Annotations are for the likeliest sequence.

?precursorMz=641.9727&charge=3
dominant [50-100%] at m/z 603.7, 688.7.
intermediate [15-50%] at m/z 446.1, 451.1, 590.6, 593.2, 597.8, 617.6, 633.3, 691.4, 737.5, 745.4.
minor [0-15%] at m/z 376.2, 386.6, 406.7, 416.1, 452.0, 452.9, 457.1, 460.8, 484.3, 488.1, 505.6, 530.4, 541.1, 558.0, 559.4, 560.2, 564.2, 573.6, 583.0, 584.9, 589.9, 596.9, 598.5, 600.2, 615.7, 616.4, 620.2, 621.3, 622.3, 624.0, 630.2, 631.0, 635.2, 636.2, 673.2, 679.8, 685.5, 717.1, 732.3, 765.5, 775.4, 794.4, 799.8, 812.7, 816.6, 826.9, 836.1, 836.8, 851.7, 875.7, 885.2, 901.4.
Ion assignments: 406.7 b5++, 446.1 b2+, 451.1 y3+, 452.0 y3+ 13C, 505.6 b7-H3PO4++, 559.4 b3+, 636.2 parent-H2O+++, 679.8 b9++, 688.7 b10-H3PO4++, 737.5 b10++
Ranked matches:
* (+229.16)-SELPRES(+79.97)SYDIYR: more likely than not, 80%
* (+229.16)-SELPRESS(+79.97)YDIYR: less likely, 20%
Protein: Tight junction protein ZO-3 (TJP3, O95049)
Observed mass: 1922.896 Da

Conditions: The sample was prepared from Homo sapiens. Recorded for this sample: material: liver biopsy; clinical group: chronic hepatitis C virus infection; treatment: before and after direct-acting antiviral therapy mixed in TMT plex. Measured on Orbitrap Fusion. Expect fragment mass errors of up to 0.5 m/z.